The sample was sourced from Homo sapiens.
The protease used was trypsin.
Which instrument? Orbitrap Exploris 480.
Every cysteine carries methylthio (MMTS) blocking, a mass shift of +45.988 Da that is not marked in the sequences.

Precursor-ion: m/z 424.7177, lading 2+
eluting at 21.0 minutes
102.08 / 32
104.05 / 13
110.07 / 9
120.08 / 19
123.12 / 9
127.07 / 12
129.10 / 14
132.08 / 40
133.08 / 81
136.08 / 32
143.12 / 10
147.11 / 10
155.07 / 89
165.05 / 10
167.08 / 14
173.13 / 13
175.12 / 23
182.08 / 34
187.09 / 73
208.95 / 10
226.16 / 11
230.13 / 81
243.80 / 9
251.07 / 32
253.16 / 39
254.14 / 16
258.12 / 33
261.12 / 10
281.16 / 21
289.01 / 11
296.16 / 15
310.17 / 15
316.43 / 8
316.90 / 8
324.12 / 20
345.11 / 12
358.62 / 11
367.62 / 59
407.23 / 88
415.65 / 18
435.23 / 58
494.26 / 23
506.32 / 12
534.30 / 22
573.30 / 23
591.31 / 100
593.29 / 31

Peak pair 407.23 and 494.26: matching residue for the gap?
Spacing 87.03 -> serine (S), residue mass 87.03.

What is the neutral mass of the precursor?
Mass (neutral) 847.421 Da, computed as (m/z − 1.00728) × 2.

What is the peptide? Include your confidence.
AWPSPYK [firm, 99%]

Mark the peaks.
129.10 (y1-18) | 136.08 (immonium Y) | 147.11 (y1) | 230.13 (a2) | 258.12 (b2) | 296.16 (y5^2+) | 310.17 (y2) | 407.23 (y3) | 494.26 (y4) | 573.30 (y5-18) | 591.31 (y5)

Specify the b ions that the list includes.
b2.

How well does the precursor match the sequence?
Using the theoretical m/z of 424.7187, one obtains an error of -2.3 ppm.